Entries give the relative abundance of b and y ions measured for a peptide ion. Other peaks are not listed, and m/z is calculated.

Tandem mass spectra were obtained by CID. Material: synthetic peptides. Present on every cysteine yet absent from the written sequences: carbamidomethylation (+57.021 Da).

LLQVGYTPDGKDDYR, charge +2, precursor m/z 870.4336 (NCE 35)
  338.182 | 78.0% y2
  355.234 | 14.0% b3
  434.693 | 1.0% y7²⁺
  453.209 | 12.0% y3
  454.302 | 9.0% b4
  483.220 | 4.0% y8²⁺
  511.324 | 4.0% b5
  533.744 | 1.0% y9²⁺
  568.236 | 10.0% y4
  643.786 | 12.0% y11²⁺
  674.387 | 11.0% b6
  693.320 | 25.0% y12²⁺
  696.331 | 4.0% y5
  701.846 | 1.0% b13²⁺
  753.353 | 61.0% y6
  757.350 | 45.0% y13²⁺
  775.435 | 25.0% b7
  783.378 | 2.0% b14²⁺
  813.892 | 8.0% y14²⁺
  965.432 | 100.0% y8
  987.515 | 12.0% b9
  1044.536 | 2.0% b10
  1066.480 | 49.0% y9
  1172.631 | 2.0% b11
  1229.543 | 29.0% y10
  1286.565 | 69.0% y11
  1287.658 | 54.0% b12
  1385.633 | 28.0% y12
  1402.685 | 90.0% b13
  1513.692 | 1.0% y13
  1565.748 | 3.0% b14

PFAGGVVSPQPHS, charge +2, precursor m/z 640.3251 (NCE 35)
  243.109 | 4.0% y2
  245.128 | 16.0% b2
  316.166 | 16.0% b3
  340.162 | 29.0% y3
  373.187 | 7.0% b4
  430.208 | 13.0% b5
  454.235 | 1.0% y9²⁺
  468.220 | 3.0% y4
  518.265 | 2.0% y11²⁺
  529.277 | 67.0% b6
  565.273 | 52.0% y5
  587.804 | 32.0% b12²⁺
  591.799 | 3.0% y12²⁺
  628.345 | 42.0% b7
  652.305 | 65.0% y6
  715.377 | 25.0% b8
  751.373 | 100.0% y7
  812.430 | 3.0% b9
  850.442 | 15.0% y8
  907.463 | 19.0% y9
  940.489 | 30.0% b10
  964.485 | 34.0% y10
  1035.522 | 60.0% y11
  1037.542 | 4.0% b11
  1182.590 | 5.0% y12

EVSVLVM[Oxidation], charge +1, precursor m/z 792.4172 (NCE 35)
  265.122 | 24.5% y2
  378.206 | 59.2% y3
  415.219 | 10.2% b4
  477.274 | 20.4% y4
  528.303 | 77.5% b5
  564.306 | 34.7% y5
  627.371 | 100.0% b6

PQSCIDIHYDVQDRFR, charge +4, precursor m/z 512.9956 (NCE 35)
  226.119 | 4.0% b2
  239.648 | 3.0% y3²⁺
  313.151 | 1.0% b3
  361.191 | 2.0% y5²⁺
  410.725 | 19.0% y6²⁺
  412.535 | 21.0% y9³⁺
  450.230 | 100.0% y10³⁺
  468.238 | 4.0% y7²⁺
  473.181 | 2.0% b4
  476.221 | 4.0% b8²⁺
  478.288 | 1.0% y3
  488.572 | 2.0% y11³⁺
  549.770 | 31.0% y8²⁺
  579.611 | 3.0% y13³⁺
  586.265 | 2.0% b5
  608.621 | 39.0% y14³⁺
  615.266 | 8.0% b10²⁺
  618.299 | 12.0% y9²⁺
  625.621 | 2.0% b15³⁺
  651.307 | 3.0% y15³⁺
  674.841 | 5.0% y10²⁺
  701.292 | 21.0% b6
  732.355 | 7.0% y11²⁺
  788.897 | 7.0% y12²⁺
  814.376 | 2.0% b7

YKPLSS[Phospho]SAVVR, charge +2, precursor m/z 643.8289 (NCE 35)
  274.187 | 4.0% y2
  292.166 | 35.0% b2
  373.256 | 3.0% y3
  378.670 | 1.0% b6²⁺
  444.293 | 6.0% y4
  449.723 | 11.0% y8²⁺
  498.250 | 33.0% y9²⁺
  502.302 | 3.0% b4
  507.239 | 2.0% b9²⁺
  531.325 | 3.0% y5
  556.773 | 1.0% b10²⁺
  562.297 | 3.0% y10²⁺
  589.334 | 3.0% b5
  698.323 | 2.0% y6
  785.355 | 7.0% y7
  898.439 | 11.0% y8
  914.402 | 1.0% b8
  995.492 | 100.0% y9
  1013.470 | 4.0% b9
  1112.539 | 3.0% b10